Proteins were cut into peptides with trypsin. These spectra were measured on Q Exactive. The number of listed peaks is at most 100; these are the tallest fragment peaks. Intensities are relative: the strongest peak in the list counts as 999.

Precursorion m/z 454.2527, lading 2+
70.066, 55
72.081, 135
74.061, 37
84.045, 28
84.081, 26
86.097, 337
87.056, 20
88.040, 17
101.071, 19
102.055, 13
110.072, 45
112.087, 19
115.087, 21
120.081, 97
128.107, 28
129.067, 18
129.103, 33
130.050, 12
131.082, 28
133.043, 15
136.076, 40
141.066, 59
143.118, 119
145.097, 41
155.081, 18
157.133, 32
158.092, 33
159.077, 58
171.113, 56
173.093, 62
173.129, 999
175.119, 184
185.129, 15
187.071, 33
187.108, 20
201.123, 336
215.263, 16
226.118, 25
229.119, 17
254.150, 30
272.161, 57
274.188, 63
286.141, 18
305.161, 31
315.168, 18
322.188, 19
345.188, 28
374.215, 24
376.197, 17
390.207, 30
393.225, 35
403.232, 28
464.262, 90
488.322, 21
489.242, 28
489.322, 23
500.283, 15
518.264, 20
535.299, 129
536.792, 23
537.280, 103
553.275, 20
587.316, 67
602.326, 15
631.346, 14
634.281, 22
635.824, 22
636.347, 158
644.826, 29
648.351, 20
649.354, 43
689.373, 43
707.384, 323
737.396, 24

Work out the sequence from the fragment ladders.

From precursor m/z 454.2527 and charge 2+, the neutral mass comes to 906.491 Da.

y series | from C-terminus | start H2O + H+ (19.018):
y1 175.119: +156.101 = R
y2 322.188: +147.069 = F
y3 393.225: +71.037 = A
y4 464.262: +71.037 = A
y5 535.299: +71.037 = A
y6 636.347: +101.048 = T
y7 707.384: +71.037 = A
End of the y ladder to MH+: 200.11 = a gap that fits L/I + S, or T + V (order open)

Reading the b ions from the N-terminus, with a proton (1.007) as the start:
b2 201.123: +200.116 = a gap that fits L/I + S, or T + V (order open)
b3 272.161: +71.038 = A

These singly charged ions give only part of the sequence: {200.116}ATAAAFR.

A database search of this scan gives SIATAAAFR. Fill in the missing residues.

200.116: SI, 200.116 by calculation
Total: 906.492 Da calculated, 906.491 Da from the precursor.

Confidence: secure, 99%
Peak annotations: imm. T = 74.061; imm. L/I = 86.097; imm. R-NH3 = 112.087; imm. F = 120.081; int AT-CO = 145.097; int AT-H2O = 155.081; int IA-CO = 157.133; y1-NH3+ = 158.092; int AT = 173.093; a2+ = 173.129; y1+ = 175.119; int IA = 185.129; b2+ = 201.123; b3-H2O+ = 254.150; b3+ = 272.161; y2-NH3+ = 305.161; int ATAA = 315.168; y2+ = 322.188; y7-H2O++ = 345.188; y3-NH3+ = 376.197; y3+ = 393.225; y4+ = 464.262; y5+ = 535.299; y6+ = 636.347; y7-H2O+ = 689.373; y7+ = 707.384